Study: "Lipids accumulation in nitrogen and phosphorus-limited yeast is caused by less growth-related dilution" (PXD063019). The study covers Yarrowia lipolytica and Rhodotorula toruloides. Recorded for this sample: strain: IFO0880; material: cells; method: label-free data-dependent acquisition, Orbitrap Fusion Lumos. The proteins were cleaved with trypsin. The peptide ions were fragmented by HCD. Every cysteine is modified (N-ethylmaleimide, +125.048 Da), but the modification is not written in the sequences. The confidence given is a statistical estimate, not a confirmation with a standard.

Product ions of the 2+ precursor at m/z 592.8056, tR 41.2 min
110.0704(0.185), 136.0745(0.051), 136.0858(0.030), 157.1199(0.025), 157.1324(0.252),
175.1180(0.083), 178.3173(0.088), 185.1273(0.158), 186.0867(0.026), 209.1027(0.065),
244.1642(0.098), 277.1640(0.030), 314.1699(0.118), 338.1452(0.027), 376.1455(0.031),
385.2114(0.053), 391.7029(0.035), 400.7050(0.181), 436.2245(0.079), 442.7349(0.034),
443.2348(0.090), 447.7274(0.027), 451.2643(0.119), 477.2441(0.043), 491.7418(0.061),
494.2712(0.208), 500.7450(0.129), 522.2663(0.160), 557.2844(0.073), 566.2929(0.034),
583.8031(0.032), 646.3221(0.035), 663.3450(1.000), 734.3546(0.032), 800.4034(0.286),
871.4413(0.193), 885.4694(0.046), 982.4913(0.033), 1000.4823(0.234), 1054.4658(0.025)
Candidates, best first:
1) ALEAHPDYIR (confidence 0.99)
Mods: none | Formula: C53H81N15O16 | Calculated mass: 1183.5986 Da | Explained intensity: 85% | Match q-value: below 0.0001 | Neutral mass: 1183.597 Da | Peptide ends: one end was not made by the enzyme | Stretches of unproven order: Y8-I9
Interpreted peaks: 110.07 H immonium, 136.07 Y immonium, 157.13 a2, 175.12 y1, 185.13 b2, 209.10 internal-AH, 314.17 b3, 338.15 internal-EAH, 385.21 b4, 391.70 y6-H2O 2+, 400.71 y6 2+, 436.22 y7 2+, 451.26 y3, 491.74 y8-H2O 2+, 494.27 a5, 500.75 y8 2+, 522.27 b5, 557.28 y9 2+, 566.29 y4, 583.80 prec-H2O 2+, 646.32 y5-NH3, 663.35 y5, 800.40 y6, 871.44 y7, 1000.48 y8